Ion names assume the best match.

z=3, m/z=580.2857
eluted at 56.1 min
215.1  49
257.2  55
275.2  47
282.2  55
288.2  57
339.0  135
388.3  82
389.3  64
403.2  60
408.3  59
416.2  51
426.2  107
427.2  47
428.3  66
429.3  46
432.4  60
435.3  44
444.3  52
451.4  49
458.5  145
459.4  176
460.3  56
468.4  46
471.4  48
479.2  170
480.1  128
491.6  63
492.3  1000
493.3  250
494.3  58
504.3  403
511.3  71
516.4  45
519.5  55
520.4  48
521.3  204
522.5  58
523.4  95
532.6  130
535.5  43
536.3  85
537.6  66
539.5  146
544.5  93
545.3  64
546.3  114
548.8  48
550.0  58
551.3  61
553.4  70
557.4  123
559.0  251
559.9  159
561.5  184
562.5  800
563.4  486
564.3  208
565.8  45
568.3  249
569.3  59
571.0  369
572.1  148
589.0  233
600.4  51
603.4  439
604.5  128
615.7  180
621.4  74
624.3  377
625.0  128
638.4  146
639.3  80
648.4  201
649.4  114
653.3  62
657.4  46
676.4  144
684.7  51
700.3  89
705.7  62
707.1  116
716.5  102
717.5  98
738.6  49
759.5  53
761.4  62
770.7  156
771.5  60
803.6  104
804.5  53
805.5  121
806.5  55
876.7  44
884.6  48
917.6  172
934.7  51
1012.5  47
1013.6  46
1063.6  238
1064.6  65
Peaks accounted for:
288.2: y2 +LR
435.3: y3 +M[Oxidation]
492.3: y4 +G
563.4: y5 +A
676.4: y6 +I
339.0: y6(2+)
805.5: y7 +E
770.7: y14(2+)
648.4: b6
1063.6: b10
532.6: b10(2+)
589.0: b11(2+) +I
523.4: b10-H2O(2+)
521.3: a5
546.3: y10(2+) or y5-NH3
624.3: y12(2+) or b12(2+)
493.3: y4 13C
564.3: y5 13C
806.5: y7 13C
1064.6: b10 13C
Proposed sequence: AQEYGVNTAEIAGM[Oxidation]LR
Certainty: 99%
Modifications: oxidation on M14 | Mass error: -0.2 ppm | Matched intensity: 34% | Backbone bonds with an ion: 8 of 15 | Measured neutral mass: 1737.835 Da | Order not shown by the fragments: A1-Q2, E3-V6, N7-A9, L15-R16

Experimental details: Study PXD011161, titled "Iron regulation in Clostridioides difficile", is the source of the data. Sample origin: Clostridioides difficile 050-P50-2011. The digesting enzyme was trypsin. The fragmentation method was CID, and the measurements were made on LTQ Orbitrap Elite. The fragment scans are low resolution (about ±0.5 m/z).